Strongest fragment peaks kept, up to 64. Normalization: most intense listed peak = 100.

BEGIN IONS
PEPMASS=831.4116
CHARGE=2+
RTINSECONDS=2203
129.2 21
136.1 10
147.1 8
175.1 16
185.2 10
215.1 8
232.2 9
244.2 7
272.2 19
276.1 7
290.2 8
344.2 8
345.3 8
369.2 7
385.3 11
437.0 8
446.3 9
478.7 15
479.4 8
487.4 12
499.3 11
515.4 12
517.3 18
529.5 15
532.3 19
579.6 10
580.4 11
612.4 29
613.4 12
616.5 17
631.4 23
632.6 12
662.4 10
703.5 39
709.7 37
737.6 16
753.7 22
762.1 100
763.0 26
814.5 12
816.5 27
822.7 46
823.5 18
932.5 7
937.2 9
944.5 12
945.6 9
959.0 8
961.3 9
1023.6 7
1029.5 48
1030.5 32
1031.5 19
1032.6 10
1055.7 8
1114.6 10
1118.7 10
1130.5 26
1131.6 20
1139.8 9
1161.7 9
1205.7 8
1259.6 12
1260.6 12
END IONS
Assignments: y(1)-H2O 129.2; y(1) 147.1; y(2)-H2O 244.2; b(3)-H2O 272.2; b(3) 290.2; b(4)-H2O 385.3; y(8)²⁺ or y(4)-NH3 515.4; b(5) or y(4) 532.3; y(5) 631.4; y(5) 13C 632.6; y(12)²⁺ 737.6; precursor-H2O²⁺ 822.7; y(7) 932.5; y(8) 1029.5; y(8) 13C 1030.5; y(9) or b(10) 1130.5; y(10) 1259.6; y(10) 13C 1260.6
Rank 1: TSTLETPWDVRNDK, confident
Elemental formula: C71H112N20O26 | Calculated mass: 1660.8057 Da | Error: +1.8 ppm | Bond coverage: 7 of 13 | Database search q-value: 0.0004 | Source protein: Serum response factor-binding protein 1 (Srfbp1, Q9CZ91) | Order not shown by the fragments: T1-S2, E5-T6, W8-D9, V10-D13

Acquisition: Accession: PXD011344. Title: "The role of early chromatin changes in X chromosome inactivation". Biological source: Mus musculus. Sample details: strain: TX1072 female embryonic stem cell line or derived clone; material: embryonic stem cell nuclear extract; extract: anti-FLAG immunoprecipitation, on-bead digest. Enzymatic digestion was performed using trypsin. Instrument used: Orbitrap Fusion. Fragmentation used: HCD. Expect fragment mass errors of up to 0.5 m/z.